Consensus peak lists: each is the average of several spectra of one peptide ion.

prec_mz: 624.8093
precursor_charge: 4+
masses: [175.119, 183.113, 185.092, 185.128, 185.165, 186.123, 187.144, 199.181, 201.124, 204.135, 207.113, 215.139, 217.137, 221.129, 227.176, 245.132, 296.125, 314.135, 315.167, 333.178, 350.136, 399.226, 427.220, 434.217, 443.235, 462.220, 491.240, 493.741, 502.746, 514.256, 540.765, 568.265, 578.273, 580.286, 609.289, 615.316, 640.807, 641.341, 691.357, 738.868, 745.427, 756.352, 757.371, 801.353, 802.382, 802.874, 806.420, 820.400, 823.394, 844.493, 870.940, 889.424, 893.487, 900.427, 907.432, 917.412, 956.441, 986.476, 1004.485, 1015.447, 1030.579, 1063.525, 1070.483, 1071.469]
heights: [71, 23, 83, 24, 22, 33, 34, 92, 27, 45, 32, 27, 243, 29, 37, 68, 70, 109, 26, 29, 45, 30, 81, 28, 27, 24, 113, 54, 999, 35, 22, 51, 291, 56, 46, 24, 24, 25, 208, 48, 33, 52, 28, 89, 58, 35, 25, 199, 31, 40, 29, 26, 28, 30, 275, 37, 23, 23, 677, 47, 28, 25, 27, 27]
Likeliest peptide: GKEQHVTIPAHQ(+0.98)VNAEFFEEGK
Chance of being right: 0.65
Other possibilities: GKEQHVTIPAHQVN(+0.98)AEFFEEGK (confidence 0.20)
Source protein: Glutamine synthetase (glnA, P0A9C5)
Annotation, taking the likeliest candidate:
- y2, 204.135
- y3, 333.178
- y4, 462.220
- y5, 609.289
- y6, 756.352
- y8, 956.441
- y9, 1070.483
- y14^2, 802.382
- b2, 186.123
- b3, 315.167
- b5, 580.286
- b8, 893.487
- b15^2, 806.420
- b16^2, 870.940
- y16-18^2, 900.427
- y14^2 isotope, 802.874
- y9 isotope, 1071.469

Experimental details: The sample derives from Escherichia coli. For these spectra the fragmentation method was HCD.